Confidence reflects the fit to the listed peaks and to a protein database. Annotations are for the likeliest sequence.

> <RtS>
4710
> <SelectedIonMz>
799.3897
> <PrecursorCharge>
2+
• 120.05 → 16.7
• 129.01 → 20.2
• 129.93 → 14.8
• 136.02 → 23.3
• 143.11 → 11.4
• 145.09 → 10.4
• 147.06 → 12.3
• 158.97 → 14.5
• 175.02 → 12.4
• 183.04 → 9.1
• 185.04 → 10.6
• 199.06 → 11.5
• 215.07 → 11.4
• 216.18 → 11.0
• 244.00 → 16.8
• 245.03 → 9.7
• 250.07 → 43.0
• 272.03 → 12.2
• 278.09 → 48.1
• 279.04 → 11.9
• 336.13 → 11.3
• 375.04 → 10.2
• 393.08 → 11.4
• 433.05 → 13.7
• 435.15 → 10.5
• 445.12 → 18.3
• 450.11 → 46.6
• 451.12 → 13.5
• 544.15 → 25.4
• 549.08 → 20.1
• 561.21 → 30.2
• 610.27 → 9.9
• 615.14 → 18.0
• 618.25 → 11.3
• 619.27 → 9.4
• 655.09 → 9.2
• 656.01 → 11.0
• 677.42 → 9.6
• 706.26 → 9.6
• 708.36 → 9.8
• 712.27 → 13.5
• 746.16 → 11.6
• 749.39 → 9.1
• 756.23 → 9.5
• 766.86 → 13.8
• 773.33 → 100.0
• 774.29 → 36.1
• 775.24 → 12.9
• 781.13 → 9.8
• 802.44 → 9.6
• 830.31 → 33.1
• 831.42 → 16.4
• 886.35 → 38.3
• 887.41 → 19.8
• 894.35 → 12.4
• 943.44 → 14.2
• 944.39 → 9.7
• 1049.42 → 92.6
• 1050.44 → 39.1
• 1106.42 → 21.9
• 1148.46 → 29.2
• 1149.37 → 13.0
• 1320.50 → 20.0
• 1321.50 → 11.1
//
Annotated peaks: 175.02 = y1, 561.21 = y4, 773.33 = y6, 886.35 = y7, 1049.42 = y8, 1148.46 = y9, 1320.50 = y10, 278.09 = b2, 450.11 = b3, 549.08 = b4, 712.27 = b5, 544.15 = y4-NH3, 756.23 = y6-NH3, 433.05 = b3-NH3, 250.07 = a2, 894.35 = a7, 136.02 = Y immonium, 451.12 = b3 isotope, 774.29 = y6 isotope, 887.41 = y7 isotope, 1050.44 = y8 isotope, 1149.37 = y9 isotope, 1321.50 = y10 isotope
Proposed peptides:
1. NYD[Carbamidomethyl]VYLPDLIC[Carbamidomethyl]R 0.90
PTMs: carbamidomethylation on D3 and carbamidomethylation on C11
Explained intensity: 57%
Backbone bonds with an ion: 7 of 11
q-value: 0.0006
From protein: WSC domain-containing protein (A0A913XL14)
Measured neutral mass: 1596.765 Da

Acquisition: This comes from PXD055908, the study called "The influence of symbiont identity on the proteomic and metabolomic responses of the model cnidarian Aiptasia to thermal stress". The sample material stems from Exaiptasia diaphana. Sample conditions: material: host tissue fraction (symbionts removed). Cleavage enzyme: trypsin. Peptides were fragmented with HCD and the spectra were recorded on Orbitrap Fusion Lumos. Fragment tolerance: 0.5 m/z.